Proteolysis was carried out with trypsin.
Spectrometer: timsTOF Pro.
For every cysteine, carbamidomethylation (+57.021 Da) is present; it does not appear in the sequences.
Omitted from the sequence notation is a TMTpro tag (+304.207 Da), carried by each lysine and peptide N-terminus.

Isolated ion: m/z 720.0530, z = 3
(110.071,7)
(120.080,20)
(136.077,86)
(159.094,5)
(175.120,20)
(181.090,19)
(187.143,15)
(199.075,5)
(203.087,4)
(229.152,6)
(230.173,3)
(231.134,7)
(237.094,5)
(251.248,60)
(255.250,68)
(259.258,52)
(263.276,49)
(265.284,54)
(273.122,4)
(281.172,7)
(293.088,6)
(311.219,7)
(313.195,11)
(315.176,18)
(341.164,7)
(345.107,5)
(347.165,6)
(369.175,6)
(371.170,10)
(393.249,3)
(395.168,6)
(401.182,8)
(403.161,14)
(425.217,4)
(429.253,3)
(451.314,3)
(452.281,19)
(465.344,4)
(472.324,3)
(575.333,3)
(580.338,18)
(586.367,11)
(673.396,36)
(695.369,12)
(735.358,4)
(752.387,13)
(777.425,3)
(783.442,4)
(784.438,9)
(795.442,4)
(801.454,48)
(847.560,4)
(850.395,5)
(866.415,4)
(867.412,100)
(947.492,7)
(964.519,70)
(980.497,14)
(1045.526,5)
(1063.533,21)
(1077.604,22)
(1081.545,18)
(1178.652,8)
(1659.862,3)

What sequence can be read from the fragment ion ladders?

Neutral mass 2157.137 Da (precursor m/z 720.0530, 3+).

y-ion series, C-terminus onward, starting at 19.018 (water plus a proton):
y1 175.120: +156.102 = R
y ion 472.324: +297.204 = an unassigned stretch
y ion 586.367: +114.043 = N
y ion 673.396: +87.029 = S
y ion 801.454: +128.058 = Q
y ion 964.519: +163.065 = Y
y ion 1077.604: +113.085 = L/I
y ion 1178.652: +101.048 = T
From the end of the y ladder to the whole peptide (MH+): 979.49 = an unassigned stretch

b ladder (N-terminus first), start = proton (1.007):
b1 452.281: +451.274 = F with the terminal +304.21
b2 580.338: +128.057 = Q
b3 695.369: +115.031 = D
b4 752.387: +57.018 = G
b5 867.412: +115.025 = D
b6 980.497: +113.085 = L/I
b7 1081.545: +101.048 = T

That gives FQDGDLTLYQSN<297.204>R; these steps do not settle the rest. Mass does not tell L from I, so L stands for either.

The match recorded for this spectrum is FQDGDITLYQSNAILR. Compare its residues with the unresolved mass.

297.204 = AIL (calculated 297.205)
Its calculated mass is 2157.139 Da, and the precursor gives 2157.137.

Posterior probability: 0.99
Assigned peaks:
867.412	b5
136.077	Y immonium
964.519	y8
801.454	y7
673.396	y6
1077.604	y9
1063.533	b7-H2O
120.080	F immonium
175.120	y1
452.281	b1
580.338	b2
1081.545	b7
980.497	b6
752.387	b4
695.369	b3
586.367	y5
784.438	y7-NH3
1178.652	y10
947.492	y8-NH3
850.395	b5-NH3
783.442	y7-H2O
735.358	b4-NH3
472.324	y4